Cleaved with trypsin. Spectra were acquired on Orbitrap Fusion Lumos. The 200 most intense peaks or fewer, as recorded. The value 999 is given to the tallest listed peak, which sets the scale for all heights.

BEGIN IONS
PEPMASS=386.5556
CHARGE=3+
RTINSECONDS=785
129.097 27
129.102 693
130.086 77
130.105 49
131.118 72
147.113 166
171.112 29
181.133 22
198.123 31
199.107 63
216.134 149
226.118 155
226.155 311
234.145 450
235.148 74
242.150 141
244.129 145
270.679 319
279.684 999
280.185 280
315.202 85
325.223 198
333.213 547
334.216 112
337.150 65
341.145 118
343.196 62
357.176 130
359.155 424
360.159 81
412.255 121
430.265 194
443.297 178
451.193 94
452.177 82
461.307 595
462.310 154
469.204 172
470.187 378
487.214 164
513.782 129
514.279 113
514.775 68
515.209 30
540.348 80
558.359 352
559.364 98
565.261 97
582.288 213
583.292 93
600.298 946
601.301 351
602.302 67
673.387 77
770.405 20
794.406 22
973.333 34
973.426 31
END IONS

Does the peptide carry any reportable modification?
None to report.

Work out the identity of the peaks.
147.113 (y1+ +K); 234.145 (y2+ +S); 333.213 (y3+ +V); 461.307 (y4+ +K); 558.359 (y5+ +P); 279.684 (y5++); 673.387 (y6+ +D); 242.150 (b2+ +IQ); 357.176 (b3+ +D); 600.298 (b5+ +KD); 129.102 (y1-H2O+); 130.086 (y1-NH3+); 216.134 (y2-H2O+); 315.202 (y3-H2O+); 443.297 (y4-H2O+); 540.348 (y5-H2O+); 270.679 (y5-H2O++); 513.782 (y9-H2O++); 582.288 (b5-H2O+); 226.155 (internal PK); 244.129 (internal DK); 325.223 (internal PKV); 359.155 (internal DKD); 412.255 (internal PKVS); 487.214 (internal QDKD); 130.105 (y1-H2O+ iso1); 235.148 (y2+ iso1); 280.185 (y5++ iso1); 334.216 (y3+ iso1); 360.159 (internal DKD iso1); 462.310 (y4+ iso1); 514.279 (y9-H2O++ iso1); 559.364 (y5+ iso1); 583.292 (b5-H2O+ iso1); 601.301 (b5+ iso1); 602.302 (b5+ iso2)

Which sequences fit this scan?
IQDKDPKVSK
Reliability: firm

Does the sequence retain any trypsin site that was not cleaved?
The count is 2, after K4 and K7.